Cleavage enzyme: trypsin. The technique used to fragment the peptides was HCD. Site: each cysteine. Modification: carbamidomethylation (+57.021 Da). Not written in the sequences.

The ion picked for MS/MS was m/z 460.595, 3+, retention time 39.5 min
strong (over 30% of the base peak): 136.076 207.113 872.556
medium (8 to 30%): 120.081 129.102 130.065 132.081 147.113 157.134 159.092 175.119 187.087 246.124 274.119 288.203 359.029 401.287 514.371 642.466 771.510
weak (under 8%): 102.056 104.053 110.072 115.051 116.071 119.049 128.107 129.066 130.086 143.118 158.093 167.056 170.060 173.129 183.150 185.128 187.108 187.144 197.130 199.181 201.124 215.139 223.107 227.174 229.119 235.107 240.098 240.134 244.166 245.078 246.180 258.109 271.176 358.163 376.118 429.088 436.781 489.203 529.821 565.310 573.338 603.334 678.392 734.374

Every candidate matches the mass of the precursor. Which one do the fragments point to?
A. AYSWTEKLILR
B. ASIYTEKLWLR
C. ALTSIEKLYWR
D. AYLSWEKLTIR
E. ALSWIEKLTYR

The answer is AYSWTEKLILR, option A.

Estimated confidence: high, 99%
Fragment ions: imm Y at 136.076 | a2+ at 207.113 | y7+ at 872.556 | y1+ at 175.119 | int(SW-CO) at 246.124 | y5+ at 642.466 | y4+ at 514.371 | y6+ at 771.510 | imm W at 159.092 | int(SW) at 274.119 | y2+ at 288.203 | y3+ at 401.287 | y2-NH3+ at 271.176 | b2+ at 235.107 | y7++ at 436.781 | y9++ at 573.338 | b10++ at 603.334 | imm E at 102.056 | int(LI-CO) at 199.181 | y1-NH3+ at 158.093 | int(LI) at 227.174 | y8++ at 529.821